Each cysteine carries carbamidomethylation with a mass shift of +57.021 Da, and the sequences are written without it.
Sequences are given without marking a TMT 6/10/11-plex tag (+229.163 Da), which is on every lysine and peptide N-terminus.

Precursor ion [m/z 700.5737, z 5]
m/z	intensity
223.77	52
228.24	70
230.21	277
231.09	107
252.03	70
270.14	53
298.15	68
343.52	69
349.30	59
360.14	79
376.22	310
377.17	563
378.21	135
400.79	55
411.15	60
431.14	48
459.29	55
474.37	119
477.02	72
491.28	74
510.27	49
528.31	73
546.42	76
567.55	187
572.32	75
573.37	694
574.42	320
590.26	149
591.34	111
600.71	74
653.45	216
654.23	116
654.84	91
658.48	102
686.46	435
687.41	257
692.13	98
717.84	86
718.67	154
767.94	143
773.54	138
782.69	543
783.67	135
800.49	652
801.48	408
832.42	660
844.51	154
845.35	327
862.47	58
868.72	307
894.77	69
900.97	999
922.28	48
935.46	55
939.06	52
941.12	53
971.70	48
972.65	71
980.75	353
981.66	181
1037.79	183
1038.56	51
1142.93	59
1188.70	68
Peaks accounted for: y1 +K = 376.22, y2 +D = 491.28, y3 +V = 590.26, y6++ +KAD = 567.55, y8++ +GD = 653.45, y9++ +E = 717.84, y10++ +E = 782.69, y11++ +V = 832.42, y12++ +H = 900.97, y13++ +C = 980.75, y16+++ +EVI = 767.94, y18+++ +TE = 844.51, b1 +F = 377.17, b2 +P = 474.37, b3 +V = 573.37, b4 +L = 686.46, b5 +N = 800.49, y3-H2O = 572.32, a1 = 349.30, a4 = 658.48, b1 isotope = 378.21, b3 isotope = 574.42, b5 isotope = 801.48
Proposed sequence: FPVLNPATEEVICHVEEGDKADVDK
P(correct): 99%
Formula: C146[13C]12H251N34[15N]3O49S | Theoretical neutral mass: 3497.8321 Da | Intensity explained: 64% | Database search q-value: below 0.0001

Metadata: The analysed material came from Mus musculus. Proteolysis was carried out with trypsin. Recorded on Orbitrap Eclipse. Fragment masses are of low resolution, good to about 0.5 m/z.